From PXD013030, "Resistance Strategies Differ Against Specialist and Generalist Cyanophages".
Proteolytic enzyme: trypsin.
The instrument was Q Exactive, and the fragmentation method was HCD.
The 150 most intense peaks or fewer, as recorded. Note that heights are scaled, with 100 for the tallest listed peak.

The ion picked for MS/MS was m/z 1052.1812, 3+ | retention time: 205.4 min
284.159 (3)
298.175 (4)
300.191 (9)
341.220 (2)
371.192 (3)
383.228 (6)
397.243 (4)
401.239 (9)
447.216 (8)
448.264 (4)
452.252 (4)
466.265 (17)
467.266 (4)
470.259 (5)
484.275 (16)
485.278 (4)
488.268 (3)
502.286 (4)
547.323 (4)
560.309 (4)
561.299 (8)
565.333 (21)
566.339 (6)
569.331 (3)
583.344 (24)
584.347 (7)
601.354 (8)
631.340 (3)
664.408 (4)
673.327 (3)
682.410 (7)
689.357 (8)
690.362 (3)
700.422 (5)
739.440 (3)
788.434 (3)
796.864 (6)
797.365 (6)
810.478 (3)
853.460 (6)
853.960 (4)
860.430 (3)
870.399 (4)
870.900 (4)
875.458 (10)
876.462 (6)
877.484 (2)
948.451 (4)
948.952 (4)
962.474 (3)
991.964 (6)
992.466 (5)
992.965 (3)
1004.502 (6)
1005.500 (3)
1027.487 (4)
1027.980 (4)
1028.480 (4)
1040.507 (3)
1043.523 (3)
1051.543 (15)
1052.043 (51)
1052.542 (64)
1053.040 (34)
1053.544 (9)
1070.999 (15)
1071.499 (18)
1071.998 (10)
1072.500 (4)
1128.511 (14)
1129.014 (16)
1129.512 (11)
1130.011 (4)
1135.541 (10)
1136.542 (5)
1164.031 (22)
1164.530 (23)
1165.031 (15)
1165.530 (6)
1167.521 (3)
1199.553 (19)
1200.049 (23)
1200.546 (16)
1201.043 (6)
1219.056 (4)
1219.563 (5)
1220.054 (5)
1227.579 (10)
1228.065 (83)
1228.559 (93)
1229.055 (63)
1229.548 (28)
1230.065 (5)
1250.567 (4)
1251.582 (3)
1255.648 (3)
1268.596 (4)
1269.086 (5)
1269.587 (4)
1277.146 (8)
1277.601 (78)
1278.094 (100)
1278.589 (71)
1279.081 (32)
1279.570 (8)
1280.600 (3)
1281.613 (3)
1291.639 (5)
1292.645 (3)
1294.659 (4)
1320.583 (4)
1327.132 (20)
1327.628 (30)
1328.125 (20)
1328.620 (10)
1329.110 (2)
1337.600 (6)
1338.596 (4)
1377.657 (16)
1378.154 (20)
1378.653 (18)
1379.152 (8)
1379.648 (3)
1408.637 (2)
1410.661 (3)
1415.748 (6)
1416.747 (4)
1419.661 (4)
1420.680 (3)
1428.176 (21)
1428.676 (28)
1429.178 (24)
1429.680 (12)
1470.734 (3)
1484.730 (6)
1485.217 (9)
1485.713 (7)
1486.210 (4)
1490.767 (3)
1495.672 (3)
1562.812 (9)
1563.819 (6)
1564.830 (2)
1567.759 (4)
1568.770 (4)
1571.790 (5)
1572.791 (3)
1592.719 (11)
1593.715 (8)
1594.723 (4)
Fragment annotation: 300.191 = b3; 383.228 = b4-H2O; 401.239 = b4; 484.275 = b5-H2O; 485.278 = b5-H2O isotope; 502.286 = b5; 561.299 = y5; 583.344 = b6-H2O; 584.347 = b6-H2O isotope; 601.354 = b6; 682.410 = b7-H2O; 689.357 = y6; 690.362 = y6 isotope; 700.422 = b7; 739.440 = b8-H2O; 788.434 = y7; 796.864 = y15²⁺; 797.365 = y15²⁺ isotope; 810.478 = b9-H2O; 870.399 = y16²⁺; 870.900 = y16²⁺ isotope; 875.458 = y8; 876.462 = y8 isotope; 948.451 = y17²⁺; 948.952 = y17²⁺ isotope; 991.964 = y18²⁺; 992.466 = y18²⁺ isotope; 992.965 = y18²⁺ 2nd isotope; 1004.502 = y9; 1005.500 = y9 isotope; 1027.487 = y19²⁺; 1070.999 = y20²⁺; 1071.499 = y20²⁺ isotope; 1071.998 = y20²⁺ 2nd isotope; 1072.500 = y20²⁺ 3rd isotope; 1128.511 = y21²⁺; 1129.014 = y21²⁺ isotope; 1129.512 = y21²⁺ 2nd isotope; 1130.011 = y21²⁺ 3rd isotope; 1135.541 = y10; 1136.542 = y10 isotope; 1164.031 = y22²⁺; 1164.530 = y22²⁺ isotope; 1165.031 = y22²⁺ 2nd isotope; 1165.530 = y22²⁺ 3rd isotope; 1199.553 = y23²⁺; 1200.049 = y23²⁺ isotope; 1200.546 = y23²⁺ 2nd isotope; 1201.043 = y23²⁺ 3rd isotope; 1219.056 = y24-H2O²⁺; 1219.563 = y24-H2O²⁺ isotope; 1228.065 = y24²⁺; 1228.559 = y24²⁺ isotope; 1229.055 = y24²⁺ 2nd isotope; 1229.548 = y24²⁺ 3rd isotope; 1250.567 = y11; 1268.596 = y25-H2O²⁺; 1277.601 = y25²⁺; 1278.094 = y25²⁺ isotope; 1278.589 = y25²⁺ 2nd isotope; 1279.081 = y25²⁺ 3rd isotope; 1320.583 = y12-NH3; 1327.132 = y26²⁺; 1327.628 = y26²⁺ isotope; 1328.125 = y26²⁺ 2nd isotope; 1328.620 = y26²⁺ 3rd isotope; 1337.600 = y12; 1338.596 = y12 isotope; 1377.657 = y27²⁺; 1378.154 = y27²⁺ isotope; 1378.653 = y27²⁺ 2nd isotope; 1379.152 = y27²⁺ 3rd isotope; 1408.637 = y13; 1415.748 = b15; 1416.747 = b15 isotope; 1419.661 = y28-NH3²⁺; 1428.176 = y28²⁺; 1428.676 = y28²⁺ isotope; 1429.178 = y28²⁺ 2nd isotope; 1429.680 = y28²⁺ 3rd isotope; 1484.730 = y29²⁺; 1495.672 = y14; 1562.812 = b16; 1563.819 = b16 isotope; 1564.830 = b16 2nd isotope; 1592.719 = y15; 1593.715 = y15 isotope; 1594.723 = y15 2nd isotope
Interpretation: SVITTVVGAADSASRFPSASDMESVQGSIQ(deam)R (highly likely, 90%); SVITTVVGAADSASRFPSASDMESVQ(deam)GSIQR (less likely, 5%)
Formula: C131H216N38O50S | Theoretical neutral mass: 3153.5248 Da | Precursor error: -1.0 ppm | Matched intensity: 75% | Bonds covered: 25 of 30 | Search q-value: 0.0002 | Neutral mass: 3153.522 Da | Residues whose order the peaks leave open: S1-V2, G27-R31